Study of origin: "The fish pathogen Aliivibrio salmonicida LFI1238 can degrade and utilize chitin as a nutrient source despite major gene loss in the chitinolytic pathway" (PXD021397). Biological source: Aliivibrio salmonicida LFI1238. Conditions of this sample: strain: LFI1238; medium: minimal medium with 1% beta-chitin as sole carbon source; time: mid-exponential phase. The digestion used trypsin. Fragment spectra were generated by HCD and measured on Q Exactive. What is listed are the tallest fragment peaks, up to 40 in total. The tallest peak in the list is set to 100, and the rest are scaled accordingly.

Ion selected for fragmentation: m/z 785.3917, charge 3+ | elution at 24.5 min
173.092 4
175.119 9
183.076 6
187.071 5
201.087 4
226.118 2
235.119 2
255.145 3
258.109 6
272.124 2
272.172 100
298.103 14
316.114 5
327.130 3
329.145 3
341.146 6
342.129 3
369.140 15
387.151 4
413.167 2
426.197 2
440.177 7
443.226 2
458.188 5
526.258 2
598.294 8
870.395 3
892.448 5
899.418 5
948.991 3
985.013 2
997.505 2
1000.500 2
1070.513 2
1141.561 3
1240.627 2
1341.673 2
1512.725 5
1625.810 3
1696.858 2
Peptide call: EADAALGSANITVNKN[Deamidated]SVPNDPR
Assignment confidence: 90%
Molecular formula: C97H160N30O38 | Calculated mass: 2353.1510 Da | Precursor mass error: +1.0 ppm | Order taken from the database: E1-A2, G7-I11, N14-K15, N16-V18, P19-D21
What each peak is:
272.17: y2
369.14: b4-H2O
298.10: b3-H2O
175.12: y1
598.29: y5
440.18: b5-H2O
258.11: internal-ADA
183.08: b2-H2O
316.11: b3
892.45: y17^2
458.19: b5
899.42: y8
187.07: internal-AD
387.15: b4
201.09: b2
173.09: a2
948.99: y18^2
329.15: internal-ADAA
327.13: internal-PND
1141.56: y10
255.15: y2-NH3
1341.67: y12
426.20: internal-VPND
1240.63: y11